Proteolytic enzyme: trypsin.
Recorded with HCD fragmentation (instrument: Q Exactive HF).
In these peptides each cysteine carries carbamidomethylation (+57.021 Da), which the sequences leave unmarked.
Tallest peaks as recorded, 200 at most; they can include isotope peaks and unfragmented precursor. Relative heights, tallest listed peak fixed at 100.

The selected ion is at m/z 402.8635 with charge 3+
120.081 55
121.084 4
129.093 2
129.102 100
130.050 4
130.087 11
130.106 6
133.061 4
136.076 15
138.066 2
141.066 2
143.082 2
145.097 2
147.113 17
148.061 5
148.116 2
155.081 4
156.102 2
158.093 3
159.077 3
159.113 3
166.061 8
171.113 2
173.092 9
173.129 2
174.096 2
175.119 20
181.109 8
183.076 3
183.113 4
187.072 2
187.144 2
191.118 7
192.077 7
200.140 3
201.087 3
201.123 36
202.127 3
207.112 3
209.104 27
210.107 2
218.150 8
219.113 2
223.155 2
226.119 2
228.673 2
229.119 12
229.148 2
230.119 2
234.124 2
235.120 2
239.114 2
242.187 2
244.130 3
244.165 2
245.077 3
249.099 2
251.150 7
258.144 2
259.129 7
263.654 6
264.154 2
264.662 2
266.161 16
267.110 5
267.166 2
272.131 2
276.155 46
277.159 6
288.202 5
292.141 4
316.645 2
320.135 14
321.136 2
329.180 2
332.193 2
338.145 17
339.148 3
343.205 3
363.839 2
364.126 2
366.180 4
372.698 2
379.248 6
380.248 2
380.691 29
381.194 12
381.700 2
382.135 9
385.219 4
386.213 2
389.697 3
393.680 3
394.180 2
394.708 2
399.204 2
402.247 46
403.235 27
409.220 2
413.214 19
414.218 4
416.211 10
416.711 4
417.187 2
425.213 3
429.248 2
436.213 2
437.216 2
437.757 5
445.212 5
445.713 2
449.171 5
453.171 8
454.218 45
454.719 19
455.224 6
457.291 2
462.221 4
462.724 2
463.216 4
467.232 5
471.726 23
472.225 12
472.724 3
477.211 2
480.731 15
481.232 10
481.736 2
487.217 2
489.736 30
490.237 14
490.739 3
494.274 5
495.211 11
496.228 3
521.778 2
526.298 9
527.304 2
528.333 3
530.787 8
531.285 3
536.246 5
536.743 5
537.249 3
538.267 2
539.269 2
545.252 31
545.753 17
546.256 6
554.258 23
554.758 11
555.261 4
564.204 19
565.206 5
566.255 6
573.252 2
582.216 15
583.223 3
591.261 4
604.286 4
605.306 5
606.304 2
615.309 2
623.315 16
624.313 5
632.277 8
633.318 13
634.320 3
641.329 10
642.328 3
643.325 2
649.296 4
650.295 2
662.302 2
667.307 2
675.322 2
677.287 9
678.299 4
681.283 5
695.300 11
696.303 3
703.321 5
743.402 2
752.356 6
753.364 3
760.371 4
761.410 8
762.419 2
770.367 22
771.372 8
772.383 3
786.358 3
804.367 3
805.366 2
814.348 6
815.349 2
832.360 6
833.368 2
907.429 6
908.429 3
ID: VEAHEDIHKE, probability 0.99
Formula: C51H79N15O19
Error: +0.8 ppm
Intensity explained: 40%
Backbone bonds with an ion: 9 of 9
Taxon: Sus scrofa
Assigned peaks: y1 at 148.06, y2 at 276.16, y3 at 413.21, y3^2 at 207.11, y4 at 526.30, y4^2 at 263.65, y5 at 641.33, y6 at 770.37, y7 at 907.43, y7^2 at 454.22, y8^2 at 489.74, y9^2 at 554.26, b2 at 229.12, b4 at 437.22, b4^2 at 219.11, b5 at 566.26, b6 at 681.28, y1-18 at 130.05, y2-18 at 258.14, y2-17 at 259.13, y5-18 at 623.32, y6-18 at 752.36, y7-18^2 at 445.21, y8-18^2 at 480.73, y9-18^2 at 545.25, a2 at 201.12, a4 at 409.22, a5 at 538.27, internal EAH-18 at 320.14, internal EAH at 338.15, internal HED-18 at 364.13, internal DIH at 366.18, internal IHK at 379.25, internal HED at 382.14, internal AHED at 453.17, internal DIHK at 494.27, a2 13C at 202.13, y4^2 13C at 264.15, y2 13C at 277.16, internal EAH-18 13C at 321.14, internal EAH 13C at 339.15, internal IHK 13C at 380.25, y3 13C at 414.22, y7-18^2 13C at 445.71, y7^2 13C at 454.72, y7^2 13C2 at 455.22, y8-18^2 13C at 481.23, y8-18^2 13C2 at 481.74, y8^2 13C at 490.24, y8^2 13C2 at 490.74, y4 13C at 527.30, y9-18^2 13C at 545.75, y9-18^2 13C2 at 546.26, y9^2 13C at 554.76, y9^2 13C2 at 555.26, y5-18 13C at 624.31, y5 13C at 642.33, y6-18 13C at 753.36, y6 13C at 771.37, y7 13C at 908.43